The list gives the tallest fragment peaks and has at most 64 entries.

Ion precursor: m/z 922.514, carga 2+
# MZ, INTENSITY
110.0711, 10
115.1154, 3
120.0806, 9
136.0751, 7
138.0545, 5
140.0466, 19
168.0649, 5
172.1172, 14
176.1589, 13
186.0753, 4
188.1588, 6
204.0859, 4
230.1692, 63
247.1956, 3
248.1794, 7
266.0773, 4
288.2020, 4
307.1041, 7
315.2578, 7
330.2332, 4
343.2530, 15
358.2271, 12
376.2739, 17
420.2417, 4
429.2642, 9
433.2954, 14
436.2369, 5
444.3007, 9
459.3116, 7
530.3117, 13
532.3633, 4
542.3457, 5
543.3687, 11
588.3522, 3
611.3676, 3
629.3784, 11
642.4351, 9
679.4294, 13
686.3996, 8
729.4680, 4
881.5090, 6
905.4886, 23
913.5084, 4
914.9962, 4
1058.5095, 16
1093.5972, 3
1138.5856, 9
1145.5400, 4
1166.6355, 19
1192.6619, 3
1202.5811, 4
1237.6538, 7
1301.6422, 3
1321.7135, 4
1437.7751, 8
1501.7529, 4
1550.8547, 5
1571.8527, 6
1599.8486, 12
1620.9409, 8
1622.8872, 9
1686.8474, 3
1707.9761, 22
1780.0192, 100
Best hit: (+229.16)-ITVVSSSW(+3.99)VEM(+15.99)K(+229.16)
Reliability: about even, 40%
Not ruled out: anything else, about even, 60%
Observed mass: 1843.013 Da
Peak identities:
| m/z | ion |
|---|---|
| 230.17 | whole tag |
| 376.27 | y1 |
| 343.25 | b1 |
| 543.37 | b3 |
| 444.30 | b2 |
| 1138.59 | y8-64 |
| 642.44 | b4 |
| 1437.78 | y11-64 |
| 459.31 | y2-64 |
| 315.26 | a1 |
| 1237.65 | y9-64 |
| 729.47 | b5 |
| 1321.71 | b10 |
| 913.51 | p-18^2 |
| 1501.75 | y11 |
| 1202.58 | y8 |
| 1192.66 | b9 |
| 588.35 | y3-64 |
| 1093.60 | b8 |
| 1301.64 | y9 |

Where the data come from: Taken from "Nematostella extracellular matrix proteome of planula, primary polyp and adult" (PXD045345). This one is from Nematostella vectensis. Sample conditions: material: decellularized mesoglea (extracellular matrix). The protein sample was treated with trypsin for digestion. Acquired on Q Exactive.